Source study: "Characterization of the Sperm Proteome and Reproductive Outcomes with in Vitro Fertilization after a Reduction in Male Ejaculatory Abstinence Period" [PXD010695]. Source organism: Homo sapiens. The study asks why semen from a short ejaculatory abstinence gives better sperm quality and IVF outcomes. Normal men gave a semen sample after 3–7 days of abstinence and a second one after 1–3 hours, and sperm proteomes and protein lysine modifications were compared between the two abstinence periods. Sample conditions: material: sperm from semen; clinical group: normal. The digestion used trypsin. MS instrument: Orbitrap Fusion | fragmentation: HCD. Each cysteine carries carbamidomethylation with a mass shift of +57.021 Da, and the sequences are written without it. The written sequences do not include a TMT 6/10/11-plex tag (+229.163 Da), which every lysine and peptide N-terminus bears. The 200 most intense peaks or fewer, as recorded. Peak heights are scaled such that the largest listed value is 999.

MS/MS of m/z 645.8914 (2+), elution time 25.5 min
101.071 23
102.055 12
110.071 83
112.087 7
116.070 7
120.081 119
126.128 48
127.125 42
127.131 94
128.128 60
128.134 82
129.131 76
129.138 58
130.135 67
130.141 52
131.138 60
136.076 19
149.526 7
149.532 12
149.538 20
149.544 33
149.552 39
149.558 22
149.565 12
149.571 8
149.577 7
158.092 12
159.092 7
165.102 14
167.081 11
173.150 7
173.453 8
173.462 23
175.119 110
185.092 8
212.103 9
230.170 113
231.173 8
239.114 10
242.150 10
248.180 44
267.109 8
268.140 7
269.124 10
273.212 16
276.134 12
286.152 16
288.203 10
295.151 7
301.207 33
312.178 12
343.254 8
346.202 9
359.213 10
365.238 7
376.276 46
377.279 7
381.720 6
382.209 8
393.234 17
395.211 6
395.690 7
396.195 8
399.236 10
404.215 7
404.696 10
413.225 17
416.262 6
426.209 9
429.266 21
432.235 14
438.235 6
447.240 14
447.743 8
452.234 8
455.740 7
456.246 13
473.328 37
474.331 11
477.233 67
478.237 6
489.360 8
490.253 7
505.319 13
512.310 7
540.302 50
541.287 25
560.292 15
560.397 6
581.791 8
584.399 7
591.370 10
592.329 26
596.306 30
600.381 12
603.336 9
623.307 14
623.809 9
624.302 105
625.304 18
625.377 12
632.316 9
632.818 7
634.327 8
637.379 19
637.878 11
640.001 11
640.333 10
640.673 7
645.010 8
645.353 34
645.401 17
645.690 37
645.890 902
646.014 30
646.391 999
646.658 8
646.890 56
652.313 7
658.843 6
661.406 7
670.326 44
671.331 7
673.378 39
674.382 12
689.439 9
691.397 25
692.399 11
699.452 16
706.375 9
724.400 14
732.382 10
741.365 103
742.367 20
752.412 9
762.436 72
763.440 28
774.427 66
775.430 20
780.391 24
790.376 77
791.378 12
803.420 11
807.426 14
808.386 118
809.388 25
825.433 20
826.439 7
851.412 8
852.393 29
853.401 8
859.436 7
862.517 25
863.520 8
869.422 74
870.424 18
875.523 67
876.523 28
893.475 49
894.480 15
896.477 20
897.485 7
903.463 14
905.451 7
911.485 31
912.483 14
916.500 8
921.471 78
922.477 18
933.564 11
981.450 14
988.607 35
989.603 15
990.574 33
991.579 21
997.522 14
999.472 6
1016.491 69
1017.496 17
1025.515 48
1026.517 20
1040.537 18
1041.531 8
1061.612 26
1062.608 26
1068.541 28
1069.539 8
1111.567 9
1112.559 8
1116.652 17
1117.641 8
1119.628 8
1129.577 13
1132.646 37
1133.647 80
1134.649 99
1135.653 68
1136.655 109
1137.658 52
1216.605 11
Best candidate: AQYVALLQR
ID confidence: 99%
Alternative assignments: none in contention
Elemental formula: C56[13C]4H100N15[15N]O15
Theoretical neutral mass: 1289.7659 Da
Precursor mass error: +1.8 ppm
Matched intensity: 50%
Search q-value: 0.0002
Species: Homo sapiens
Precursor neutral mass: 1289.768 Da
Residues the ladder does not order: none
What each peak is: 101.071 (Q immonium), 112.087 (R-NH3 immonium), 126.128 (tag reporter), 127.125 (tag reporter), 127.131 (tag reporter), 128.128 (tag reporter), 128.134 (tag reporter), 129.131 (tag reporter), 129.138 (tag reporter), 130.135 (tag reporter), 130.141 (tag reporter), 131.138 (tag reporter), 136.076 (Y immonium), 158.092 (y1-NH3), 175.119 (y1), 230.170 (cleaved tag), 231.173 (cleaved tag isotope), 273.212 (a1), 286.152 (y2-NH3), 301.207 (b1), 399.236 (y3-NH3), 416.262 (y3), 429.266 (b2), 592.329 (b3), 600.381 (y5), 637.379 (p-NH3++), 637.878 (p-NH3++ isotope), 645.890 (p++), 646.391 (p++ isotope), 646.890 (p++ 2nd isotope), 691.397 (b4), 692.399 (b4 isotope), 699.452 (y6), 762.436 (b5), 763.440 (b5 isotope), 862.517 (y7), 863.520 (y7 isotope), 875.523 (b6), 876.523 (b6 isotope), 988.607 (b7), 989.603 (b7 isotope), 990.574 (y8), 991.579 (y8 isotope), 1116.652 (b8)